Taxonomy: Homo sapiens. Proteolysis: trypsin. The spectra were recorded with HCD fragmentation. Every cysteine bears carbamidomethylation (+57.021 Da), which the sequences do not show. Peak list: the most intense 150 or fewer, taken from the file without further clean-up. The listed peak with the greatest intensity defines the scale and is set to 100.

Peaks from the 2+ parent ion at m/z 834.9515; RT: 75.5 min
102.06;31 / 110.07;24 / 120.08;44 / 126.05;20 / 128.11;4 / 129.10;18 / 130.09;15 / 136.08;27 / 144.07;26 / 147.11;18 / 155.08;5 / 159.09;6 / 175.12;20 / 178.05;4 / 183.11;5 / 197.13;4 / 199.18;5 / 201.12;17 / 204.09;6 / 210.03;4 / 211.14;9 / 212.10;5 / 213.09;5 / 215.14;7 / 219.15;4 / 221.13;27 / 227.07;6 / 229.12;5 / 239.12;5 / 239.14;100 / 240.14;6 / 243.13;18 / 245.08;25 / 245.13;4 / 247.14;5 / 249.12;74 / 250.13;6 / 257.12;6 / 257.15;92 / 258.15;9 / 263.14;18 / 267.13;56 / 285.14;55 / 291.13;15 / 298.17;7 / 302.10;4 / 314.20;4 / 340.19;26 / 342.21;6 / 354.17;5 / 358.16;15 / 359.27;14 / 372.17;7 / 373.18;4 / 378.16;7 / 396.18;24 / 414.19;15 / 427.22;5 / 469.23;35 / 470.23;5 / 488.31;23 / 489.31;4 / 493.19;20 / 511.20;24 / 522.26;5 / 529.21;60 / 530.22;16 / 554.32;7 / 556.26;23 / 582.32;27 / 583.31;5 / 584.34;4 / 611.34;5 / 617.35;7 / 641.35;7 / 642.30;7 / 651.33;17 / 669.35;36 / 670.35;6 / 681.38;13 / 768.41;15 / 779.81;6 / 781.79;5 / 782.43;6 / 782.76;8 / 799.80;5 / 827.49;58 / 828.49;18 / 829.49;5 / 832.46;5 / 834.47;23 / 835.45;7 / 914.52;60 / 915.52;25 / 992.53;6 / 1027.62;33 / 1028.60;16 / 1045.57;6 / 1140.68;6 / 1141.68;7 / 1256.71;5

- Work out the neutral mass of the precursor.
  Multiplying (m/z − 1.00728) by 2 gives a neutral mass of 1667.888 Da.

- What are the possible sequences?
  (+42.01)-ELEDLLSPLEELVK
Match probability: 99%
Competing matches: none

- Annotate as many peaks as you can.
  102.06	imm(E)
129.10	y1-H2O
130.09	y1-NH3
144.07	a1
147.11	y1
257.15	a2
258.15	a2 13C
267.13	b2-H2O
285.14	b2
298.17	int. LSP
340.19	int. PLE
342.21	int. DLL
354.17	int. LEE-H2O
358.16	int. LED
359.27	y3
372.17	int. LEE
396.18	b3-H2O
414.19	b3
427.22	int. SPLE
469.23	int. PLEE
470.23	int. PLEE 13C
488.31	y4
489.31	y4 13C
511.20	b4-H2O
529.21	b4
530.22	b4 13C
582.32	int. PLEEL
617.35	y5
642.30	b5
681.38	int. PLEELV
827.49	y7
828.49	y7 13C
829.49	y7 13C2
914.52	y8
915.52	y8 13C
1140.68	y10
1141.68	y10 13C

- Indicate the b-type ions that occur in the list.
  b2, b3, b4 and b5.